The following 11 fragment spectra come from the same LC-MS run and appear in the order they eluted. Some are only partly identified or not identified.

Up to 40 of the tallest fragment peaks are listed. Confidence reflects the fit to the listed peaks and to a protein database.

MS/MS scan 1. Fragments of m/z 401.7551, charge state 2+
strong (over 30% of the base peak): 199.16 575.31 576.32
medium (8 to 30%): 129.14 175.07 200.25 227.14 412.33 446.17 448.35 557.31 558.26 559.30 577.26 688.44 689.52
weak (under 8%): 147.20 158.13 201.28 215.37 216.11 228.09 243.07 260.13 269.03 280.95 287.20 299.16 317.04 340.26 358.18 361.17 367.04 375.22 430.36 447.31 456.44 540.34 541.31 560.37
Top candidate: LIQSTIK (prob. 98%)
Theoretical neutral mass: 801.4960 Da
Residues whose order the peaks leave open: none
Fragment matches: 129.14 = y1-18 | 147.20 = y1 | 199.16 = a2 | 227.14 = b2 | 260.13 = y2 | 361.17 = y3 | 430.36 = y4-18 | 448.35 = y4 | 559.30 = y5-17 | 560.37 = y5-17+i | 689.52 = y6

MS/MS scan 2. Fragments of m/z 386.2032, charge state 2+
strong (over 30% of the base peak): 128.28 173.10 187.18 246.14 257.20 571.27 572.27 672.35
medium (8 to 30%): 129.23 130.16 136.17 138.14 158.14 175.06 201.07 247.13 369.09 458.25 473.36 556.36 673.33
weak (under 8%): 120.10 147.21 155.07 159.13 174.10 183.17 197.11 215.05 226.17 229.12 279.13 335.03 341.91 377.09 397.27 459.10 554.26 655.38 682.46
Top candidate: (+42.01)-TGLDPAR (prob. 65%)
Fragment matches: 158.14 = y1-17 | 173.10 = a2 | 175.06 = y1 | 183.17 = b2-18 | 201.07 = b2 | 229.12 = y2-17 | 246.14 = y2 | 458.25 = y4 | 459.10 = y4+i | 554.26 = y5-17 | 571.27 = y5 | 572.27 = y5+i

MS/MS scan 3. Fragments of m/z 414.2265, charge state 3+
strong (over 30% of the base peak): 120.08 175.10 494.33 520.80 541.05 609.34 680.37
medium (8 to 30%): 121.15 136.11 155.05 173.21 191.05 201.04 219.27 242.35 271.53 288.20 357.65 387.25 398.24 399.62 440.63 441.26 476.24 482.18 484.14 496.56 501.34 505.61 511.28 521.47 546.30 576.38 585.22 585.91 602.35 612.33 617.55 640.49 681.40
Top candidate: unknown

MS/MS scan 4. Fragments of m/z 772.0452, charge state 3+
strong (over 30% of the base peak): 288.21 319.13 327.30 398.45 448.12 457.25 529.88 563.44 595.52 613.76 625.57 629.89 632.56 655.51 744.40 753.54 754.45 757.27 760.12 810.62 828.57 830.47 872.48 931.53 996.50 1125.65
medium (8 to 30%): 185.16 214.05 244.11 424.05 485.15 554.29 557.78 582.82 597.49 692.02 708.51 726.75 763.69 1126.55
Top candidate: EGSVRIDAPAETTDGAGETPAAAK (prob. 90%)
Theoretical neutral mass: 2313.1084 Da
Residues whose order the peaks leave open: E1-D7, A8-A10, T13-D14, G15-A16, G17-T19, P20-K24
Fragment matches: 457.25 = y5 | 554.29 = b11-18^2 | 563.44 = b11^2 | 595.52 = y13^2 | 613.76 = b12^2 | 655.51 = b13-18^2 | 744.40 = y8 | 757.27 = b7 | 872.48 = y10 | 996.50 = b10 | 1125.65 = b11 | 1126.55 = b11+i

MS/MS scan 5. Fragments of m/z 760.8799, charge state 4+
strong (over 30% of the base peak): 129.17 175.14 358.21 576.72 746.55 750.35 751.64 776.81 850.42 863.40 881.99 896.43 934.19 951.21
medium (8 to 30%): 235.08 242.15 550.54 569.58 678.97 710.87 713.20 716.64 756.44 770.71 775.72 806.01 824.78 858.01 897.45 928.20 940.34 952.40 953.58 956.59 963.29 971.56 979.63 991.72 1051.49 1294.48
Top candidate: unidentified

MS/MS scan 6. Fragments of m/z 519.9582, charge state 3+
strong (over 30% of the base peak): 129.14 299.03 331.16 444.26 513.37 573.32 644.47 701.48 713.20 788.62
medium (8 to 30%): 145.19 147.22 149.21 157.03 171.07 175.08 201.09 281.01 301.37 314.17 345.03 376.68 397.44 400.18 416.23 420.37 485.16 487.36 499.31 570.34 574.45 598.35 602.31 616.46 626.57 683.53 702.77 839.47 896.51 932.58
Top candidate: HAPLGLVAAGRADPGR (prob. 40%)
Fragment matches: 157.03 = y1-18 | 175.08 = y1 | 345.03 = b7^2 | 400.18 = y8^2 | 416.23 = b9^2 | 444.26 = y4 | 485.16 = y10^2 | 513.37 = b11-18^2 | 570.34 = y12^2 | 683.53 = b15-18^2

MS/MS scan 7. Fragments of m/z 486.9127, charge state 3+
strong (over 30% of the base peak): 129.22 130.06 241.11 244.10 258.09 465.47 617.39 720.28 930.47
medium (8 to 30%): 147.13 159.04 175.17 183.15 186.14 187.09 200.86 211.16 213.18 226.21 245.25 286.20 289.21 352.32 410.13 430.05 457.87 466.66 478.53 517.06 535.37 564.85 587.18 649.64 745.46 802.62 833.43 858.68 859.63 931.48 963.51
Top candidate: WVPLMMEGRDPK (prob. 85%)
Theoretical neutral mass: 1457.7159 Da
Residues whose order the peaks leave open: W1-V2, P3-L4, M5-D10
Fragment matches: 129.22 = y1-18 | 147.13 = y1 | 159.04 = immonium W | 226.21 = y2-18 | 244.10 = y2 | 258.09 = a2 or y4^2 | 286.20 = b2 | 587.18 = y10^2 | 963.51 = y8

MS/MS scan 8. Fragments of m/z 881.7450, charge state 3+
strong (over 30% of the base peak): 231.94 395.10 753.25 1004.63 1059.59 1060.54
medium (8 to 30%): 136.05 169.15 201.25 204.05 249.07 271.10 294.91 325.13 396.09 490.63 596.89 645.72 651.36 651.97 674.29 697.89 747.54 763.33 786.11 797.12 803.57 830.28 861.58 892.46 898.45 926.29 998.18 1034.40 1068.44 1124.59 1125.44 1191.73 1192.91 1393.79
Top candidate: unassigned

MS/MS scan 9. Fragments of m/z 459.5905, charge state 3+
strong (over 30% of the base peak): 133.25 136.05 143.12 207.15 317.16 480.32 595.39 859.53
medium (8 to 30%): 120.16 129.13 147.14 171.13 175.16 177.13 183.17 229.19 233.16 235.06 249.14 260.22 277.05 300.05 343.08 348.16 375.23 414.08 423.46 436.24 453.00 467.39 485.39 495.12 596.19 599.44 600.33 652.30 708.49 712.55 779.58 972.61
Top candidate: GIAYLFISHDLK (prob. 98%)
Theoretical neutral mass: 1375.7500 Da
Residues whose order the peaks leave open: G1-I2, A3-Y4, S8-H9
Fragment matches: 120.16 = immonium F | 129.13 = y1-18 | 136.05 = immonium Y | 143.12 = a2 | 147.14 = y1 | 171.13 = b2 | 260.22 = y2 | 375.23 = y3 | 599.44 = y5 | 712.55 = y6 | 859.53 = y7 | 972.61 = y8

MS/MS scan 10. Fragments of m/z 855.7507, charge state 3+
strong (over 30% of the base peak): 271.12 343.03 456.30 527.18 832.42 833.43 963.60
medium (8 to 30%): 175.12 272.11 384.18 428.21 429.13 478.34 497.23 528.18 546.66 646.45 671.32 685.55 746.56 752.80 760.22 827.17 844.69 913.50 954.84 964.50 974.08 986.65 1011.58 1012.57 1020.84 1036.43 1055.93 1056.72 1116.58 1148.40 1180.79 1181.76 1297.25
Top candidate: NGVLISNDKGEAVAYAMWNLEDR (prob. 90%)
Theoretical neutral mass: 2564.2329 Da
Residues whose order the peaks leave open: N1-V3, S6-A16, N19-D22
Fragment matches: 175.12 = y1 | 271.12 = b3 | 384.18 = b4 | 497.23 = b5 | 646.45 = y5 | 832.42 = y6 | 913.50 = a9 | 963.60 = y7 | 964.50 = y7+i | 1148.40 = y20^2

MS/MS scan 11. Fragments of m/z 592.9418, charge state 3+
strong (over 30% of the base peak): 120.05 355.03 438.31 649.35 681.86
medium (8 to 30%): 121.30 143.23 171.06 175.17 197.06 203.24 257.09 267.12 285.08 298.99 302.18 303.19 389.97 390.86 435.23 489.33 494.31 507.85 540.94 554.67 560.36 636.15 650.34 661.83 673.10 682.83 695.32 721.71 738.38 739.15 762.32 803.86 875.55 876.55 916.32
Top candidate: unknown

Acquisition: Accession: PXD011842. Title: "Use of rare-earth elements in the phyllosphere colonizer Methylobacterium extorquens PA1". Organism of origin: Methylorubrum extorquens PA1. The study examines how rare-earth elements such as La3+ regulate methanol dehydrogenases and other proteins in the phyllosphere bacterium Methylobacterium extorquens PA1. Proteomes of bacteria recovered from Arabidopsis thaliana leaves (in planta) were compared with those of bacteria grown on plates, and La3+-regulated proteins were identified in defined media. Sample conditions: strain: PA1; material: bacterial cells. Cleavage enzyme: trypsin. Recorded with HCD fragmentation (instrument: Orbitrap Fusion). Fragment tolerance: 0.5 m/z.